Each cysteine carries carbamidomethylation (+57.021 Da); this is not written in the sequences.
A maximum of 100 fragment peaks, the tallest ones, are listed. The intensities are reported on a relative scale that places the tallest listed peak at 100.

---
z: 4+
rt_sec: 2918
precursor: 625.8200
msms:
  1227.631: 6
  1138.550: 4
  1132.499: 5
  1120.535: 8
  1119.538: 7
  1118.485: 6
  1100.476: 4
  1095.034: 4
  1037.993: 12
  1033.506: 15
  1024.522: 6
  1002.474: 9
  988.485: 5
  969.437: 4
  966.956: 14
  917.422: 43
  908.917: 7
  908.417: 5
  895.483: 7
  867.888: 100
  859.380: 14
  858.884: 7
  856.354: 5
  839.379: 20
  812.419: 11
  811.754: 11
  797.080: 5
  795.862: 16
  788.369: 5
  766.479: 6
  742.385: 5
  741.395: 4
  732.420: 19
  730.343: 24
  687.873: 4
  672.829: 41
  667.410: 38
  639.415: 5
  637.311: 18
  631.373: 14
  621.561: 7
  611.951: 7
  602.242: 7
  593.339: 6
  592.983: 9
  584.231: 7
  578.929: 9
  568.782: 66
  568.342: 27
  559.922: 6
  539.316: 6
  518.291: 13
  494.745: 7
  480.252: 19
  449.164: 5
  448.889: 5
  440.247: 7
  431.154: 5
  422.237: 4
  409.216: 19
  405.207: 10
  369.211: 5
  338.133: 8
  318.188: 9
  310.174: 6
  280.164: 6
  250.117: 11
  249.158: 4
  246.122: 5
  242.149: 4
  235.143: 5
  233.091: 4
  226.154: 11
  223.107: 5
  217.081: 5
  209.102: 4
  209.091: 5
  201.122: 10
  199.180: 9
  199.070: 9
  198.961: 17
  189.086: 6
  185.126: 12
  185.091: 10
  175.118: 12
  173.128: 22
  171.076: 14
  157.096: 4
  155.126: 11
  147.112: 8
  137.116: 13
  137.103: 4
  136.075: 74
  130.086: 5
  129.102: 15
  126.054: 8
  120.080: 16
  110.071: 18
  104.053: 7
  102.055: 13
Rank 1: KPSIAAVVGSMDAHPNRYCATVR 99%
PTMs: only the fixed ones
Chemical formula: C106H174N34O32S2
Precursor error: +1.4 ppm
Bond coverage: 14 of 22
Species: Homo sapiens
Measured neutral mass: 2499.251 Da
Peak annotations:
104.05	immonium M
110.07	immonium H
136.08	immonium Y
157.10	b3++
173.13	SI-CO internal
175.12	y1
185.09	PS internal
185.13	IA internal
201.12	SI internal
209.10	AH internal
226.15	b2
242.15	AAV internal
249.16	b5++
369.21	PSIA internal
440.25	PSIAA internal
448.89	y11+++
539.32	PSIAAV internal
559.92	y14+++
568.34	b6
568.78	y9++
578.93	y15+++
611.95	y16+++
621.56	prec-NH3++++
637.31	y10++
639.42	a7
667.41	b7
672.83	y11++
730.34	y12++
766.48	b8
795.86	y13++
839.38	y14++
858.88	y15-H2O++
859.38	y15-NH3++
867.89	y15++
908.42	y16-H2O++
908.92	y16-NH3++
917.42	y16++
966.96	y17++
1002.47	y18++
1037.99	y19++
1119.54	y9-NH3
1120.54	y9-NH3 13C
1227.63	b13

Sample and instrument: The sample was taken from Homo sapiens. The sample: strain: HEK293; material: cells; method: SILAC labelling; fraction: 08. Digestion of the proteins employed trypsin. MS/MS fragmentation: HCD.